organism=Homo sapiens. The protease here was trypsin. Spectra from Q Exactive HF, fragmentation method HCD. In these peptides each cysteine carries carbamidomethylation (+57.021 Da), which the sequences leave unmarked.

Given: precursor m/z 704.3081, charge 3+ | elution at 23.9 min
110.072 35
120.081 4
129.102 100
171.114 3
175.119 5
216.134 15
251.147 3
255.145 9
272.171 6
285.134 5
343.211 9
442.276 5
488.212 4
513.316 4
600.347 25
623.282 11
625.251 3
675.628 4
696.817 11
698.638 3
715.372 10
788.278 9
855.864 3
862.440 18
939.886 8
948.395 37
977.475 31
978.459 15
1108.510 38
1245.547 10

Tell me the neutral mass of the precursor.
Evaluating 3 × (m/z − 1.00728) gives 2109.902 Da.

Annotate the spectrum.
175.12 y1, 272.17 y2, 343.21 y3, 442.28 y4, 513.32 y5, 600.35 y6, 715.37 y7, 862.44 y8, 977.48 y9, 1108.51 y10, 1245.55 y11, 623.28 y11++, 696.82 y12++, 948.40 y17++, 216.13 b2, 625.25 b11++, 939.89 y17-NH3++, 255.15 b3-H2O, 698.64 prec-NH3+++, 171.11 int AV, 285.13 int FH, 110.07 imm. H, 120.08 imm. F

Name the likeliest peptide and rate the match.
SKGESDDFHMDFDSAVAPR (confidence 0.99)